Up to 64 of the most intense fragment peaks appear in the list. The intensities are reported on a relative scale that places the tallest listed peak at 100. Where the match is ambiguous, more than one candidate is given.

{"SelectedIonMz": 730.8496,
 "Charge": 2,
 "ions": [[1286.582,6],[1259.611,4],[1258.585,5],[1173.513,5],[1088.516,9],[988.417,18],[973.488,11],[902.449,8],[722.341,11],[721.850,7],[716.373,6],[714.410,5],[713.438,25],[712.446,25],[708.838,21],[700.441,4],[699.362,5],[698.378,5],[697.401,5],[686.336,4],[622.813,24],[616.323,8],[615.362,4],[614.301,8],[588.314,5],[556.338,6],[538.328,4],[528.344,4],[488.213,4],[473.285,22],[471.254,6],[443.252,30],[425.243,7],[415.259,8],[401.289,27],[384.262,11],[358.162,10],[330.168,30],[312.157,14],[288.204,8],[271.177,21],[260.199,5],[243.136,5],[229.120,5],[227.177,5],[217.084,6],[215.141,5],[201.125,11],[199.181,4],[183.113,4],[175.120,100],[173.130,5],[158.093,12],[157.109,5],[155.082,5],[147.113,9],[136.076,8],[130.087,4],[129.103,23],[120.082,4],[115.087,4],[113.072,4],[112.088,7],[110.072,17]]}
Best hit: TDRDAWQDNALR
Reliability: 0.99
Mods: none; Formula: C60H93N21O22; Monoisotopic mass: 1459.6804 Da; Error: +2.9 ppm; Backbone bonds with an ion: 9 of 11; From protein: Microtubule-actin cross-linking factor 1, isoforms 1/2/3/4/5 (MACF1, Q9UPN3); Location: 1079-1090; Residues whose order the peaks leave open: T1-D2, N9-A10
Marked peaks: 112.088 is R-NH3 immonium; 157.109 is y1-H2O+; 158.093 is y1-NH3+; 175.120 is y1+; 217.084 is b2+; 271.177 is y2-NH3+; 288.204 is y2+; 473.285 is y4+; 488.213 is b4+; 588.314 is y5+; 614.301 is y10-NH3++; 622.813 is y10++; 716.373 is y6+; 721.850 is prec-H2O++; 722.341 is prec-NH3++; 902.449 is y7+; 973.488 is y8+; 988.417 is b8+; 1088.516 is y9+; 1258.585 is a11+; 1286.582 is b11+

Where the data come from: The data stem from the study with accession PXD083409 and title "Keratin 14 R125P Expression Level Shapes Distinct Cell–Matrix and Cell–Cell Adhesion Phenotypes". Organism of origin: Homo sapiens. Sample conditions: material: integrin adhesion complexes from keratinocytes; time: 72 h culture; extract: DTBP-crosslinked integrin adhesion complex isolation, in-gel trypsin digestion. Proteins were cut into peptides with trypsin. Data acquired on Q Exactive HF.